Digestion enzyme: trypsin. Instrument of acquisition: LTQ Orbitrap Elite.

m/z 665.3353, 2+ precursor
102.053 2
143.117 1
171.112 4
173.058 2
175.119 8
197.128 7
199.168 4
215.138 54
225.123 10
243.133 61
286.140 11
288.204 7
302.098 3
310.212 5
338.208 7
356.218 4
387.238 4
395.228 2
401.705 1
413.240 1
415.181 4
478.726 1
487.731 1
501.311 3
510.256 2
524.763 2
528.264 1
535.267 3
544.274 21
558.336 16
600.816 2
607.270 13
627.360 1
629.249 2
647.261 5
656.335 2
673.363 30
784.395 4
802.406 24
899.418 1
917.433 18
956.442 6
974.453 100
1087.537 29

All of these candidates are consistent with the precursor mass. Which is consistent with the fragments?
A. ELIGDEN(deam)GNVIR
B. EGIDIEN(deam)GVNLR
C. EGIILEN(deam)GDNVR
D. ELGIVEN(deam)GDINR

(A)
b and y ions matched in the spectrum: 17 for A, 10 for B, 4 for C and 7 for D.

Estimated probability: 99%
Annotated peaks:
175.119 y1
288.204 y2
501.311 y4
558.336 y5
673.363 y6
802.406 y7
401.705 y7^2
917.433 y8
974.453 y9
487.731 y9^2
1087.537 y10
544.274 y10^2
600.816 y11^2
243.133 b2
356.218 b3
413.240 b4
528.264 b5
784.395 y7-H2O
899.418 y8-H2O
956.442 y9-H2O
478.726 y9-H2O^2
535.267 y10-H2O^2
225.123 b2-H2O
338.208 b3-H2O
395.228 b4-H2O
510.256 b5-H2O
102.053 a1
215.138 a2
656.335 prec-H2O^2
143.117 int IG-CO
171.112 int IG
173.058 int GD
286.140 int IGD
302.098 int GDE
415.181 int IGDE